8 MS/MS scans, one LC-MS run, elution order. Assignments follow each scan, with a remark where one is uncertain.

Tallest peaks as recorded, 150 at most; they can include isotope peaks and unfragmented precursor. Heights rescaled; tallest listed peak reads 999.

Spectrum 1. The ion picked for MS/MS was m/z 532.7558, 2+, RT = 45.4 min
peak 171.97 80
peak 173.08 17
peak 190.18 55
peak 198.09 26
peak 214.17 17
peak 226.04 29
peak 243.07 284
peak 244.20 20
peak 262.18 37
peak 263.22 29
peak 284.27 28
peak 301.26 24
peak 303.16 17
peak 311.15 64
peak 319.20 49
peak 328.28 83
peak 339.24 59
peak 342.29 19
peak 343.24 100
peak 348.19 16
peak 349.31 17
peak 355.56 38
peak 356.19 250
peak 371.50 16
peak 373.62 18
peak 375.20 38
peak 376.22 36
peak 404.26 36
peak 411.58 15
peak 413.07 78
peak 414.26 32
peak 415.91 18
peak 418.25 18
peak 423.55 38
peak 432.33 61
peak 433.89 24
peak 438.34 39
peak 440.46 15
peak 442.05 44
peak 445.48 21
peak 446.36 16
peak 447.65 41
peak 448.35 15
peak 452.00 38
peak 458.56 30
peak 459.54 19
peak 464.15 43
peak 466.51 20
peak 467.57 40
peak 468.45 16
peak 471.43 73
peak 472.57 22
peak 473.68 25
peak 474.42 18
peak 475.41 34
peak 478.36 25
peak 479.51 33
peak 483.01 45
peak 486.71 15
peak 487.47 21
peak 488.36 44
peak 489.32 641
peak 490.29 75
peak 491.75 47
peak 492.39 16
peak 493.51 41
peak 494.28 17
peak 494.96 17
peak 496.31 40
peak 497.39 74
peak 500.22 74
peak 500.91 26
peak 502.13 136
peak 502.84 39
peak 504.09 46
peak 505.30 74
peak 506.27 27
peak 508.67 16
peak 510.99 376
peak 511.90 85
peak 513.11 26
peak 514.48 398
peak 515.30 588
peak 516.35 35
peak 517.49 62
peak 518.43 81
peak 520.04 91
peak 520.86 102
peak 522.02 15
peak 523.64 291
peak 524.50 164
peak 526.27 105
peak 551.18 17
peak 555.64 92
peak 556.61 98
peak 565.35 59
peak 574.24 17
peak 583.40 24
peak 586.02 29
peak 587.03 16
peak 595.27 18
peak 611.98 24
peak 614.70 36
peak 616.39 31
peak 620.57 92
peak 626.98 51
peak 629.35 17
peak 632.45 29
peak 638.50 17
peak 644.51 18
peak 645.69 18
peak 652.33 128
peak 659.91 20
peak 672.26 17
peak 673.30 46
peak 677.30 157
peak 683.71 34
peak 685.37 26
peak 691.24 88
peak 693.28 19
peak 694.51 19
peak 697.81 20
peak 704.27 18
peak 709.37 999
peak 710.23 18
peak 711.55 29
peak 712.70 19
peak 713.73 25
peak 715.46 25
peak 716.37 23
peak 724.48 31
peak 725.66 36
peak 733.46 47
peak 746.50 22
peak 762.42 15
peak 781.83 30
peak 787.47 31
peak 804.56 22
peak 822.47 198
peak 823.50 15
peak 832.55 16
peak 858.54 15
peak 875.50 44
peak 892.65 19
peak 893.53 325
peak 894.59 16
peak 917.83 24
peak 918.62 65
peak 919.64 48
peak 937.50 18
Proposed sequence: [Carbamyl]-QAIGSTDAMK (good, 90%)
Ion assignments: [(226.04, "b2-NH3"), (243.07, "b2"), (328.28, "a3"), (339.24, "b3-NH3"), (356.19, "b3"), (500.22, "b5"), (523.64, "precursor-H2O 2+"), (565.35, "y5"), (583.40, "b6-H2O"), (652.33, "y6"), (691.24, "y7-H2O"), (709.37, "y7"), (710.23, "y7 isotope"), (787.47, "b8"), (822.47, "y8"), (823.50, "y8 isotope"), (875.50, "y9-H2O"), (893.53, "y9"), (894.59, "y9 isotope")]

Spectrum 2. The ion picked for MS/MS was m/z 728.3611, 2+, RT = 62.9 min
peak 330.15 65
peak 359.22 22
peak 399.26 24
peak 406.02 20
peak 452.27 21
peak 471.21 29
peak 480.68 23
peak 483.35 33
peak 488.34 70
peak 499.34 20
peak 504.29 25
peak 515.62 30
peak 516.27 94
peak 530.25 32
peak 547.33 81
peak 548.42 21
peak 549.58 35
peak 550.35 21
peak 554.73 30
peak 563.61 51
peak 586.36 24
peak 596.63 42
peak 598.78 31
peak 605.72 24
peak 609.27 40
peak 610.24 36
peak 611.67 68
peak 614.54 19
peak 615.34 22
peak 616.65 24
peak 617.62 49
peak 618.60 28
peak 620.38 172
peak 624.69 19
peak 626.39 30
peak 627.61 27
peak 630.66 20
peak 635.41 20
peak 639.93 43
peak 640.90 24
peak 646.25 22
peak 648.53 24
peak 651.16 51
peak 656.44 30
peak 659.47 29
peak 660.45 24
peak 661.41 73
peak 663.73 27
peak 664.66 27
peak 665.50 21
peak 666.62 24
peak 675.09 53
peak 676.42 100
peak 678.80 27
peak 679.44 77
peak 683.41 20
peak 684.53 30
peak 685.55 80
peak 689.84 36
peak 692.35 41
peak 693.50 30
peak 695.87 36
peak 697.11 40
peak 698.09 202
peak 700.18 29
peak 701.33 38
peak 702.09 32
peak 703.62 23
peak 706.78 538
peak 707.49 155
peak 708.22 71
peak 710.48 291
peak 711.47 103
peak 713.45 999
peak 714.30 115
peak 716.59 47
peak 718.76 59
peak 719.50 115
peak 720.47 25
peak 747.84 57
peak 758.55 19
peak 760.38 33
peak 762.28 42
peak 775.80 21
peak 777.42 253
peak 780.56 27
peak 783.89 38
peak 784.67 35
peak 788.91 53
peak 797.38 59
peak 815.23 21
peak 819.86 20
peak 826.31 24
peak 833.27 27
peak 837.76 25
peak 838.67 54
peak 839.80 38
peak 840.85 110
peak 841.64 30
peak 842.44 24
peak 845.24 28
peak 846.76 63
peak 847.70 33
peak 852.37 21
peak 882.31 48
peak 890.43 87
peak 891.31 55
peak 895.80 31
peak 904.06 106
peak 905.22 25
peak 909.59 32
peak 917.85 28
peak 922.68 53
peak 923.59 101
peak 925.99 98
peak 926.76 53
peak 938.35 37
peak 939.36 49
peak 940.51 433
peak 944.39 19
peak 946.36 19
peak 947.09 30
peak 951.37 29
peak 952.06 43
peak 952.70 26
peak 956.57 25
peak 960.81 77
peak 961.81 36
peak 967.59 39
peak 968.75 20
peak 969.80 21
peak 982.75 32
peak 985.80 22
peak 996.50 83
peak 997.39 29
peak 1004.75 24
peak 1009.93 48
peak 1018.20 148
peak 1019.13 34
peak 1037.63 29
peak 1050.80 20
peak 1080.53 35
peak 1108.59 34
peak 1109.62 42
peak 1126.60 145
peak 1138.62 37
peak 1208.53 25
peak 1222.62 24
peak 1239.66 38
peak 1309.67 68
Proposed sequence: SELWYTEK[Carbamyl]QTK (fair, 80%)
Ion assignments: [(330.15, "b3"), (359.22, "y3-NH3"), (516.27, "b4"), (547.33, "y4"), (548.42, "y4 isotope"), (620.38, "y9 2+"), (676.42, "y5"), (719.50, "precursor-H2O 2+"), (760.38, "y6-NH3"), (777.42, "y6"), (940.51, "y7"), (1080.53, "b8"), (1108.59, "y8-H2O"), (1126.60, "y8"), (1208.53, "b9"), (1222.62, "y9-NH3"), (1239.66, "y9"), (1309.67, "b10")]

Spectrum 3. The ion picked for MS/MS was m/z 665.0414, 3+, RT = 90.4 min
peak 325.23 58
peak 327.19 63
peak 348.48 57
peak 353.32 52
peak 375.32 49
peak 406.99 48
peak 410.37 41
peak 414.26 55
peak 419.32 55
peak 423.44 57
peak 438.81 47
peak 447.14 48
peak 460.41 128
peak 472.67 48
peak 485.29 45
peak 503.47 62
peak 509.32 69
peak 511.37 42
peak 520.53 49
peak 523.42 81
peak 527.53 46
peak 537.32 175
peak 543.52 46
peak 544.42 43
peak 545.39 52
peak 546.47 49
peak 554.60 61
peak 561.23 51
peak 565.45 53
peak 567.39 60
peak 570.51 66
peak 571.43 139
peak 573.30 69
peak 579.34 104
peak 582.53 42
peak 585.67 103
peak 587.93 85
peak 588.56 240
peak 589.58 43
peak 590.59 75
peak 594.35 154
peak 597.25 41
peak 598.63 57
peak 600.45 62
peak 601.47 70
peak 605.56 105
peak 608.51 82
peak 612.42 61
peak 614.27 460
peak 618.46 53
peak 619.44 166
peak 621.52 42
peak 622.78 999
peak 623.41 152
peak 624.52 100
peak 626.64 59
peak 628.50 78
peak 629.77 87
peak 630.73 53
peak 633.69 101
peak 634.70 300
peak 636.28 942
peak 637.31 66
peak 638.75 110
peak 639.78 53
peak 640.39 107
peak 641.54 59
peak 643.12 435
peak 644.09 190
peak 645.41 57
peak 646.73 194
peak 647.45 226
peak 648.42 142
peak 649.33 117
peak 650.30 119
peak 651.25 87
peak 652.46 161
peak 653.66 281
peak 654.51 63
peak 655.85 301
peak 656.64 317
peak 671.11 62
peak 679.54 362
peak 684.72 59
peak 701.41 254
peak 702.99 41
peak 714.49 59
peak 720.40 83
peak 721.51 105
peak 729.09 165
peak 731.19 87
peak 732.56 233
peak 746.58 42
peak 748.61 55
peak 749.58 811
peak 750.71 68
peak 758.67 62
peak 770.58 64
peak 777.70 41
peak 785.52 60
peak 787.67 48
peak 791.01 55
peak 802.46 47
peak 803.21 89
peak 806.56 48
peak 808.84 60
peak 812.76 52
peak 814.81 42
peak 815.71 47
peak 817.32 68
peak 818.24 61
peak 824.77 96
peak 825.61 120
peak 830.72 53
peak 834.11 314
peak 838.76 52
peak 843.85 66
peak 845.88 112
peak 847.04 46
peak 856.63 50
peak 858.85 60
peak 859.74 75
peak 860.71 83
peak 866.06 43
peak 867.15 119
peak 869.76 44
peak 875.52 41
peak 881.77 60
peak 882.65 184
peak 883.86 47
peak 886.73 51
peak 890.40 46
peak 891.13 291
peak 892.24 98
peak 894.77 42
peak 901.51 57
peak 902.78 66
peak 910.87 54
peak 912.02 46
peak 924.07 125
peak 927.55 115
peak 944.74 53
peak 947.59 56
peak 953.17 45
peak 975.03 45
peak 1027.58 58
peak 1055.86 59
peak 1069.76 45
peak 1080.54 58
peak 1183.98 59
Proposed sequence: VLNPIVIGNENEIQAK[Carbamyl]AK (tentative, 55%); else VLNPIVIGNENEIQAKAK[Carbamyl] (speculative, 5%)
The doubt is over which residue is modified.
Ion assignments for the leading candidate: [(327.19, "b3"), (460.41, "y4"), (537.32, "b5 or y9 2+"), (594.35, "y10 2+ or y16 3+"), (619.44, "b6-NH3"), (622.78, "y11 2+"), (636.28, "b6"), (637.31, "b6 isotope"), (646.73, "b12 2+"), (679.54, "y12 2+"), (701.41, "y6"), (721.51, "a7"), (729.09, "y13 2+"), (749.58, "b7"), (750.71, "b7 isotope"), (803.21, "b15 2+"), (806.56, "b8"), (834.11, "y15 2+"), (891.13, "y16 2+"), (924.07, "b17 2+"), (927.55, "y8-NH3")]

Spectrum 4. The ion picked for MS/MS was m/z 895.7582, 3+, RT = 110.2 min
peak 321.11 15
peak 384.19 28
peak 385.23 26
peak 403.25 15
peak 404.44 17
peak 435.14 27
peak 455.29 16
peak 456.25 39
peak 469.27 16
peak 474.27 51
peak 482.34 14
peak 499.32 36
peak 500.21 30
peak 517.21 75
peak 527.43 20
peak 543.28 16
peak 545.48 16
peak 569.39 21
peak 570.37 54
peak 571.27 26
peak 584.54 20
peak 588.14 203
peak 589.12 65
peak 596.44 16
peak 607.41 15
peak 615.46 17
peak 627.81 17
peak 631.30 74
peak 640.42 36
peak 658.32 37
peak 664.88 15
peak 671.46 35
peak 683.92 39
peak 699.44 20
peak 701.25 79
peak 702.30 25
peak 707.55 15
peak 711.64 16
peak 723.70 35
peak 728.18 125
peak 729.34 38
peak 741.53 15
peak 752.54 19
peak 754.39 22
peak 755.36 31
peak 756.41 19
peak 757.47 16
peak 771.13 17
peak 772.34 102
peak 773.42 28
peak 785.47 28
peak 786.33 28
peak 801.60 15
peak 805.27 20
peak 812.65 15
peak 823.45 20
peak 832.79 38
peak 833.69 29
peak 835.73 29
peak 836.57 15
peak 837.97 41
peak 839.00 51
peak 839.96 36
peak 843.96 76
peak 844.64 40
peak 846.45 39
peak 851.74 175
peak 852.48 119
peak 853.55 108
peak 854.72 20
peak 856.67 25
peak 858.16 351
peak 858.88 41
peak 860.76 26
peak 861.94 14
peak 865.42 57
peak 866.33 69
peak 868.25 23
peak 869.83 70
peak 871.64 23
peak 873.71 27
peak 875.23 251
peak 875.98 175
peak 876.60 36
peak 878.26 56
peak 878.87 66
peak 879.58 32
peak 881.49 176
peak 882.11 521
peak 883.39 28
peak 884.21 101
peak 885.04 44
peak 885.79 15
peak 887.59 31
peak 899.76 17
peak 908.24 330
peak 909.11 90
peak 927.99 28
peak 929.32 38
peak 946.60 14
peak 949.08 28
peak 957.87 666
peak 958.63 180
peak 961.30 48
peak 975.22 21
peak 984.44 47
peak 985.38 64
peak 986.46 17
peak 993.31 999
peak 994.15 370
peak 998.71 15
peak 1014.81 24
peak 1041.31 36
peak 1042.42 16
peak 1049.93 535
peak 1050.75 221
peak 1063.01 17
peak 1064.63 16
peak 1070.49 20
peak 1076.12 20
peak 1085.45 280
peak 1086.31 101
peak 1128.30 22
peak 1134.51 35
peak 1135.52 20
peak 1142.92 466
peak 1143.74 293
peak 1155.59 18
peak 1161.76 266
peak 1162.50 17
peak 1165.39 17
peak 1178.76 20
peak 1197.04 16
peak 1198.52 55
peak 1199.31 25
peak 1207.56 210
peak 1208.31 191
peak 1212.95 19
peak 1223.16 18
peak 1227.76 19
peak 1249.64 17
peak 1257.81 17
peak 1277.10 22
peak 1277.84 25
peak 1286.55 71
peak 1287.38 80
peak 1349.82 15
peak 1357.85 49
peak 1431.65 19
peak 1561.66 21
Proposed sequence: [Carbamyl]-AGTEDALAVNMDLEFERNAERYK (fair, 70%)
Ion assignments: [(384.19, "b4-H2O"), (517.21, "b5"), (588.14, "b6"), (589.12, "b6 isotope"), (701.25, "b7"), (702.30, "b7 isotope"), (728.18, "y11 2+ or b14-H2O 2+"), (754.39, "b8-H2O"), (772.34, "b8"), (773.42, "b8 isotope"), (785.47, "y12 2+"), (858.16, "y22 3+"), (875.23, "b16 2+"), (908.24, "y14 2+"), (957.87, "y15 2+"), (985.38, "b10"), (986.46, "b10 isotope"), (993.31, "y16 2+"), (1049.93, "y17 2+"), (1085.45, "y18 2+"), (1142.92, "y19 2+"), (1207.56, "y20 2+")]

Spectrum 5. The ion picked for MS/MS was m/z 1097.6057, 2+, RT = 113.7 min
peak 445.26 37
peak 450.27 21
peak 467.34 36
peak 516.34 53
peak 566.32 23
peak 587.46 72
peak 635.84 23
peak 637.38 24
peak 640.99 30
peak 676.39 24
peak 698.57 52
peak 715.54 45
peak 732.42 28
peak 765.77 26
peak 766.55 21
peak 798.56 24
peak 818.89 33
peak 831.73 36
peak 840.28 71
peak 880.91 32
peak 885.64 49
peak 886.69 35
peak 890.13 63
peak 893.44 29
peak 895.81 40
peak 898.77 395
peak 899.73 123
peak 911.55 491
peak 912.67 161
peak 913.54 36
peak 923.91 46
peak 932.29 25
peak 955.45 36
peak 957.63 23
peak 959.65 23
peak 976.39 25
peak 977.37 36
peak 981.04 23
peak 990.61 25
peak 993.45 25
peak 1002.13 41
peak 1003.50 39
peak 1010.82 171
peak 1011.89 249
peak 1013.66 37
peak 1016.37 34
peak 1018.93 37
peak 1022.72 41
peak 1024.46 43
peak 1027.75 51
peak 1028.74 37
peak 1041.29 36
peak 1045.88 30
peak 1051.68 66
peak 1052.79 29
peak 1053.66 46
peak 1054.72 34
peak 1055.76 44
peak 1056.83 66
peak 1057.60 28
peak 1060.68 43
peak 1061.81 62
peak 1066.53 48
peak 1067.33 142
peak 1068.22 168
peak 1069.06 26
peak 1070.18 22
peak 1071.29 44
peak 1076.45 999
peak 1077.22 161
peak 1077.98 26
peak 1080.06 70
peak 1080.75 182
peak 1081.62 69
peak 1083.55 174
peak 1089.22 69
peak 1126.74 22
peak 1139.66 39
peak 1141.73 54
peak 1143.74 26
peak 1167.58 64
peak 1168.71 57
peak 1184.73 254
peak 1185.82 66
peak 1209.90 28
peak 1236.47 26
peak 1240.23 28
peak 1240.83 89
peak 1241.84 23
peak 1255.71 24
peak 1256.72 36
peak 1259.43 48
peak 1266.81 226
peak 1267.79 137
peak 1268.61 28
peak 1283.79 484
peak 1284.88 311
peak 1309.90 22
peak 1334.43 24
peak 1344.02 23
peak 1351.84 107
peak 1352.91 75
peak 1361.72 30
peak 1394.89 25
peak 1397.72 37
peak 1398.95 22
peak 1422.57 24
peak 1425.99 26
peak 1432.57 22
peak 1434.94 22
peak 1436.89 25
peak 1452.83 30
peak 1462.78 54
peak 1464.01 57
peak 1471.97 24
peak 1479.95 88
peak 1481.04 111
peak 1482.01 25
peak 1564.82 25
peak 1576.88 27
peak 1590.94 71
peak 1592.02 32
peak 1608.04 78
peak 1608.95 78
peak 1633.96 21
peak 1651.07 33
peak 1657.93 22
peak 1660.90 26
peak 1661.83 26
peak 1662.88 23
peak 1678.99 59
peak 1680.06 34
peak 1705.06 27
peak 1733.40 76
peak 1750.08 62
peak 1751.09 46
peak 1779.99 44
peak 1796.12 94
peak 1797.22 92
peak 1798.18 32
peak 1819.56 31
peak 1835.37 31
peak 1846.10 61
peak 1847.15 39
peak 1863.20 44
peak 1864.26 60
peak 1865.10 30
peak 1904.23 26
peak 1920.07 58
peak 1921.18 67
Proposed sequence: [Carbamyl]-ELIPRQQFEVPVQAAIGQK (good, 90%)
Ion assignments: [(516.34, "y5"), (587.46, "y6"), (715.54, "y7"), (898.77, "y16 2+"), (911.55, "y9"), (912.67, "y9 isotope"), (1010.82, "y10"), (1011.89, "y18 2+"), (1027.75, "a8"), (1055.76, "b8"), (1184.73, "b9"), (1185.82, "b9 isotope"), (1266.81, "b10-NH3"), (1267.79, "b10-NH3 isotope"), (1283.79, "b10"), (1284.88, "b10 isotope"), (1479.95, "b12"), (1590.94, "b13-NH3"), (1592.02, "b13-NH3 isotope"), (1608.04, "b13"), (1608.95, "b13 isotope"), (1678.99, "b14"), (1680.06, "b14 isotope"), (1750.08, "b15"), (1751.09, "b15 isotope"), (1796.12, "y16"), (1797.22, "y16 isotope"), (1846.10, "b16-NH3"), (1847.15, "b16-NH3 isotope"), (1863.20, "b16"), (1864.26, "b16 isotope"), (1920.07, "b17"), (1921.18, "b17 isotope")]

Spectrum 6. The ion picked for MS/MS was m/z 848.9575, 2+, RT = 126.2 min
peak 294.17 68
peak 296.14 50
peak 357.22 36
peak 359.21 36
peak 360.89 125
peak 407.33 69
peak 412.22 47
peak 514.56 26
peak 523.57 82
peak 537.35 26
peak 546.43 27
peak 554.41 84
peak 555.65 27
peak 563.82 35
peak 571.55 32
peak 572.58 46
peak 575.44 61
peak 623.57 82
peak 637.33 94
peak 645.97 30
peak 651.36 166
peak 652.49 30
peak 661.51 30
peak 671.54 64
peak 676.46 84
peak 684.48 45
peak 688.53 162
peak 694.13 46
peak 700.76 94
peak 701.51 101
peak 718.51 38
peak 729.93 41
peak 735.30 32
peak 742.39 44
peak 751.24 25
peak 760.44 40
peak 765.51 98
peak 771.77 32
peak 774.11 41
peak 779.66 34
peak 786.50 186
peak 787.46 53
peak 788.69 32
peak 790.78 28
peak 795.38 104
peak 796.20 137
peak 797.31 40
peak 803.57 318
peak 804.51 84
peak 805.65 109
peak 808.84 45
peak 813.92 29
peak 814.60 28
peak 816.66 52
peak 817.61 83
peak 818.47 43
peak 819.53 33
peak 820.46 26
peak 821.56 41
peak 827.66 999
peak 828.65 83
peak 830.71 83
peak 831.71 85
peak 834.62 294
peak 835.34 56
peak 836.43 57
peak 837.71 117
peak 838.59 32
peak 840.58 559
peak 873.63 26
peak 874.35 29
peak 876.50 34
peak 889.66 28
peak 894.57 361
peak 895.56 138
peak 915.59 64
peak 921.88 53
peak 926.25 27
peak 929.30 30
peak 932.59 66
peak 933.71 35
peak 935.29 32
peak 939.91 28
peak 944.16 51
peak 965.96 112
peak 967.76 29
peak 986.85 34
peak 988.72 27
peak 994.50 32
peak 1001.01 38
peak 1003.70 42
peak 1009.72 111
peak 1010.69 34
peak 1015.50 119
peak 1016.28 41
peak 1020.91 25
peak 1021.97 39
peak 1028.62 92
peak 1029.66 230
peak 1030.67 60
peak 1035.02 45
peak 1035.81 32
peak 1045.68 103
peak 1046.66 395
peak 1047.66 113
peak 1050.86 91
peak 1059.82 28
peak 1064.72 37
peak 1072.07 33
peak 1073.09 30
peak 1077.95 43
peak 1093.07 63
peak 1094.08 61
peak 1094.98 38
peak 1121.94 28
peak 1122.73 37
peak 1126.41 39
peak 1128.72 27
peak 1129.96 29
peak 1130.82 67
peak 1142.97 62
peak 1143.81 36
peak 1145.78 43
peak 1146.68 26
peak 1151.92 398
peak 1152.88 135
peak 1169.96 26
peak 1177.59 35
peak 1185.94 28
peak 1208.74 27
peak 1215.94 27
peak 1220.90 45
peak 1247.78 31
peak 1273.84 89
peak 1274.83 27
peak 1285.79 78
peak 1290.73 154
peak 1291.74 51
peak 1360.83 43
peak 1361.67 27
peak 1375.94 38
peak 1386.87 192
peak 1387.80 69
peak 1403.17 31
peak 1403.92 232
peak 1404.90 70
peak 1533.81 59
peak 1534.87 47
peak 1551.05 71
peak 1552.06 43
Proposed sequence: [Carbamyl]-RIVYIDENPFLFK (fair, 70%)
Ion assignments: [(407.33, "y3"), (554.41, "y4"), (575.44, "b4"), (651.36, "y5"), (652.49, "y5 isotope"), (671.54, "b5-NH3"), (688.53, "b5"), (765.51, "y6"), (786.50, "b6-NH3"), (787.46, "b6-NH3 isotope"), (803.57, "b6"), (804.51, "b6 isotope"), (894.57, "y7"), (895.56, "y7 isotope"), (915.59, "b7-NH3"), (932.59, "b7"), (933.71, "b7 isotope"), (1009.72, "y8"), (1010.69, "y8 isotope"), (1028.62, "b8-H2O"), (1029.66, "b8-NH3"), (1030.67, "b8-NH3 isotope"), (1046.66, "b8"), (1047.66, "b8 isotope"), (1122.73, "y9"), (1285.79, "y10"), (1290.73, "b10"), (1291.74, "b10 isotope"), (1386.87, "b11-NH3"), (1387.80, "b11-NH3 isotope"), (1403.92, "b11"), (1404.90, "b11 isotope")]

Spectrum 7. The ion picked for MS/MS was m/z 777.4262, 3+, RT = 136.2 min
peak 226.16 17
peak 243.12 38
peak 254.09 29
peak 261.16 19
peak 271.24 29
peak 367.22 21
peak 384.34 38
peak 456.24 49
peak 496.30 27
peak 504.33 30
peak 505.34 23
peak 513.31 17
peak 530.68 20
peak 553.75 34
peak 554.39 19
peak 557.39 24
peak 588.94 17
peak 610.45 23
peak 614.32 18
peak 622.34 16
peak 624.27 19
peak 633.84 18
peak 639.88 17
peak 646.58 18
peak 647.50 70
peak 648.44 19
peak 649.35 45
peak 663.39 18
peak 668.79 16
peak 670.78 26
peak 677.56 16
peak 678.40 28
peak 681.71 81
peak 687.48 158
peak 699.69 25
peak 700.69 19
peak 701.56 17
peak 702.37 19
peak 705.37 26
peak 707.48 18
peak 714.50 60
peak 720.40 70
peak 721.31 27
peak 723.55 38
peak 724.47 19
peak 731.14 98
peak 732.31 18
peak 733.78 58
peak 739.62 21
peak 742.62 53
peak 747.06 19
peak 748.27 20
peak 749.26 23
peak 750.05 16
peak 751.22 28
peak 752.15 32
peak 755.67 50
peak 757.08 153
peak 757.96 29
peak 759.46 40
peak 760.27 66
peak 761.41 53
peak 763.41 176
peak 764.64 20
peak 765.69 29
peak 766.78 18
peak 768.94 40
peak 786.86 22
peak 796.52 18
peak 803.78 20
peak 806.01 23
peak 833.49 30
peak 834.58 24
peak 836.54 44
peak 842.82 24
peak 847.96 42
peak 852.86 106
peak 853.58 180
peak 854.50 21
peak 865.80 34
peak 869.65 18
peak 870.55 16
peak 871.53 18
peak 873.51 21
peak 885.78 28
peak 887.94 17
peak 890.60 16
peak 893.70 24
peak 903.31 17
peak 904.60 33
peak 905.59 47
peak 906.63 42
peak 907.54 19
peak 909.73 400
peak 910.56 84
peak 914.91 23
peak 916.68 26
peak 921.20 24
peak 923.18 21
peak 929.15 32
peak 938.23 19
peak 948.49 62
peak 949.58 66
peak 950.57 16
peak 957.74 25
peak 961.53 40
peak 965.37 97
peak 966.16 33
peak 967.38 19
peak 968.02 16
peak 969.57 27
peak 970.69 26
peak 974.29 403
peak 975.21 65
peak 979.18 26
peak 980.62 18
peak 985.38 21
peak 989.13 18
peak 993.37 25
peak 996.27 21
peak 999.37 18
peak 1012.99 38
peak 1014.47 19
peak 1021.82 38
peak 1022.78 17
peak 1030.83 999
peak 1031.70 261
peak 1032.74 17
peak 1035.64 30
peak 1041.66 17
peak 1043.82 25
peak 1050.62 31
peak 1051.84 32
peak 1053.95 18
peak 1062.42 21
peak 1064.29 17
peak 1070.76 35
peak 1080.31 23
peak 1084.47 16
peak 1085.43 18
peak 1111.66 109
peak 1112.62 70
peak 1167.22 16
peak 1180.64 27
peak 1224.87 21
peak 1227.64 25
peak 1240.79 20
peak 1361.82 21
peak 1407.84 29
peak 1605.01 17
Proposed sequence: [Carbamyl]-KVLELDEVHIYDLYTPLVK (tentative, 55%); else K[Carbamyl]VLELDEVHIYDLYTPLVK (speculative, 30%)
The doubt is over which residue is modified.
Ion assignments for the leading candidate: [(243.12, "a2"), (271.24, "b2"), (367.22, "b3-NH3"), (384.34, "b3"), (456.24, "y4"), (496.30, "b4-NH3"), (557.39, "y5"), (610.45, "b10 2+"), (681.71, "y11 2+ or y17-H2O 3+"), (687.48, "y17 3+"), (720.40, "y6"), (721.31, "y6 isotope"), (731.14, "y12 2+"), (806.01, "b13 2+"), (833.49, "y7"), (852.86, "y14 2+"), (909.73, "y15 2+"), (948.49, "y8"), (965.37, "y16-H2O 2+ or y16-NH3 2+"), (969.57, "b8"), (974.29, "y16 2+"), (1030.83, "y17 2+"), (1080.31, "y18 2+"), (1111.66, "y9"), (1112.62, "y9 isotope"), (1361.82, "y11")]

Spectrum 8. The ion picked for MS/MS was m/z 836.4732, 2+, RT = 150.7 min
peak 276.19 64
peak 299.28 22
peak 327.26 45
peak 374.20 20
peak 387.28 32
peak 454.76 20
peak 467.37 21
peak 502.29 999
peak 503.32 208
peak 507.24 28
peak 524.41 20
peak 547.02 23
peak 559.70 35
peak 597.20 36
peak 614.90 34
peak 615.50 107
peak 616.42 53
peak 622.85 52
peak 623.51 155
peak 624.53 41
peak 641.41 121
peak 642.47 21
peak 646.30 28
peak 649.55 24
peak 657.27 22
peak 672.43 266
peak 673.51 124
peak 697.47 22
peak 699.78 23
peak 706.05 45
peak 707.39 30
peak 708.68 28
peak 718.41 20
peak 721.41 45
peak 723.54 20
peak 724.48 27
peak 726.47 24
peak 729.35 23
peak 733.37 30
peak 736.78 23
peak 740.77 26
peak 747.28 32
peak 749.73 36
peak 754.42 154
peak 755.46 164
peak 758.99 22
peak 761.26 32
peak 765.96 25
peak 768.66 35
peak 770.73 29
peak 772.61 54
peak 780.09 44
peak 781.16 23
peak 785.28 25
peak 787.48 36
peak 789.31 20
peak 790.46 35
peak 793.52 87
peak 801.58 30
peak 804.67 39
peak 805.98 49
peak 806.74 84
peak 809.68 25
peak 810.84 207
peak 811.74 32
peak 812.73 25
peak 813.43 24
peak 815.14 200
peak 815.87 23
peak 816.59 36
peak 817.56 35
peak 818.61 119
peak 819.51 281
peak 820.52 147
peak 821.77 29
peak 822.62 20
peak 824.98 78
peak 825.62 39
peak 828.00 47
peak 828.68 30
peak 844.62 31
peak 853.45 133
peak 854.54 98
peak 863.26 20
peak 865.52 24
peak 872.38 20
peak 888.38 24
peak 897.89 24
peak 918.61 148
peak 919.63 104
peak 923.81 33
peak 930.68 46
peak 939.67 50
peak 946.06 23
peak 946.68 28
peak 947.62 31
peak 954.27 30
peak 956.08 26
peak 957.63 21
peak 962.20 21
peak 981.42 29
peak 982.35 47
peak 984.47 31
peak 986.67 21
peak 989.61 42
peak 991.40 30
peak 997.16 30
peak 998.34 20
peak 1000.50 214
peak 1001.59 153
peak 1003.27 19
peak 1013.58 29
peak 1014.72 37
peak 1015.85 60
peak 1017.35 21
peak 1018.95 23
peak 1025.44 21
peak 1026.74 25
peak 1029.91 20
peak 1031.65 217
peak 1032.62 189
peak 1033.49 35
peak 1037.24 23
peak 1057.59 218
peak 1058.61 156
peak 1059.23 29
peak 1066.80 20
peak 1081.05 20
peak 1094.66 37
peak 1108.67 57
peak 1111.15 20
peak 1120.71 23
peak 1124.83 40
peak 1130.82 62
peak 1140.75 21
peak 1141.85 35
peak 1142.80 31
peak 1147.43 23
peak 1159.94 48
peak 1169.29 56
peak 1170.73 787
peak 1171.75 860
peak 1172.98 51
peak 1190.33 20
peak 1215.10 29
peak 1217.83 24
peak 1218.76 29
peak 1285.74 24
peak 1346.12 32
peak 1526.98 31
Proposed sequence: [Carbamyl]-LGIQSVIVFGIPEEK (good, 90%)
Ion assignments: [(276.19, "y2"), (299.28, "a3"), (327.26, "b3"), (387.28, "y3-H2O"), (502.29, "y4"), (503.32, "y4 isotope"), (524.41, "b5-H2O"), (615.50, "y5"), (616.42, "y5 isotope"), (623.51, "b6-H2O"), (624.53, "b6-H2O isotope"), (641.41, "b6"), (642.47, "b6 isotope"), (672.43, "y6"), (673.51, "y6 isotope"), (754.42, "b7"), (819.51, "y7"), (820.52, "y7 isotope"), (853.45, "b8"), (918.61, "y8"), (919.63, "y8 isotope"), (1000.50, "b9"), (1001.59, "b9 isotope"), (1013.58, "y9-H2O"), (1031.65, "y9"), (1057.59, "b10"), (1058.61, "b10 isotope"), (1170.73, "b11")]

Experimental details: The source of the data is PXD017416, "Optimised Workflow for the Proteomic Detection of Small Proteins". The sample analysed here came from Bacillus subtilis subsp. subtilis str. 168. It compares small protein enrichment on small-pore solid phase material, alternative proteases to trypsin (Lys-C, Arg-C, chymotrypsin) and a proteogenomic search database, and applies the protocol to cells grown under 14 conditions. Experimental condition: strain: 168 trp+; material: cells; extract: Lys-C digest; method: LTQ Orbitrap Elite, CID. Protease used: trypsin. Fragmented by CID. Fragment tolerance: 0.5 m/z.